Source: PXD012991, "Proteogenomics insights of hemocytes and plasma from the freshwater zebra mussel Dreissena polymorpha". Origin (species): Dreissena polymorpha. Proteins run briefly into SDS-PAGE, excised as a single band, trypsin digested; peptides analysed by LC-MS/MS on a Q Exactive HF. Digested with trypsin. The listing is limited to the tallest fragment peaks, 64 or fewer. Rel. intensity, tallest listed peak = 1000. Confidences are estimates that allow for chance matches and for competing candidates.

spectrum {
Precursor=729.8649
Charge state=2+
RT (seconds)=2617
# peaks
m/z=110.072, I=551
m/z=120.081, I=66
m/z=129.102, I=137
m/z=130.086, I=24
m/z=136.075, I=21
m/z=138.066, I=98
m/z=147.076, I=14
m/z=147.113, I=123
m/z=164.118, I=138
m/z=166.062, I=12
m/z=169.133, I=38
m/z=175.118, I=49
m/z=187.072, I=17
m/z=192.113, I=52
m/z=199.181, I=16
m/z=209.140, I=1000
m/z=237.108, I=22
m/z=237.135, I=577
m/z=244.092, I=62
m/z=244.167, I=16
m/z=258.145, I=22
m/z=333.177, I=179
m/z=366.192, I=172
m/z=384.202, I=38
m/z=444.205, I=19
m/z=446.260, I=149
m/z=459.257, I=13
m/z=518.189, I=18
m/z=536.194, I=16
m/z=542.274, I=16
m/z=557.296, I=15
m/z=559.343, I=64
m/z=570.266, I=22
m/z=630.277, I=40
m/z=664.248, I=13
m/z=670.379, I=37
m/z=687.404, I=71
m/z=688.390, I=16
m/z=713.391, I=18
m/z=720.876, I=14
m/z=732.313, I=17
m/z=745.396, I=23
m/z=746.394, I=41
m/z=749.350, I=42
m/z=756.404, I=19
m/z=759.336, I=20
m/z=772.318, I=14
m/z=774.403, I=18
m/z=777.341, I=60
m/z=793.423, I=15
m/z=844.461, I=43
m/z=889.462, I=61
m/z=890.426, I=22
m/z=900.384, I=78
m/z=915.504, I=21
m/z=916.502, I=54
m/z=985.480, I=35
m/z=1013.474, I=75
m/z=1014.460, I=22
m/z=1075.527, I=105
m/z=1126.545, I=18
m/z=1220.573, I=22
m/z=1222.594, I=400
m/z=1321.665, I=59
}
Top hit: HVFGESDQLIGEK (confident, 99%)
Precursor error: +0.1 ppm; Intensity explained: 79%; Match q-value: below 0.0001; Taxon: Dreissena polymorpha; Observed mass: 1457.715 Da; Order not shown by the fragments: G4-E5, S6-D7, G11-E12
Assigned peaks: 209.140 = a2; 237.135 = b2; 110.072 = immonium H; 1222.594 = y11; 333.177 = y3; 366.192 = b3-H2O; 446.260 = y4; 129.102 = y1-H2O; 147.113 = y1; 1075.527 = y10; 900.384 = b8; 1013.474 = b9; 687.404 = y6; 120.081 = immonium F; 559.343 = y5; 244.092 = int(DQ); 889.462 = y8; 1321.665 = y12; 384.202 = b3; 670.379 = y6-NH3; 985.480 = a9; 130.086 = y1-NH3; 570.266 = b5; 258.145 = y2-H2O; 1126.545 = b10; 187.072 = int(GE); 542.274 = a5; 772.318 = b7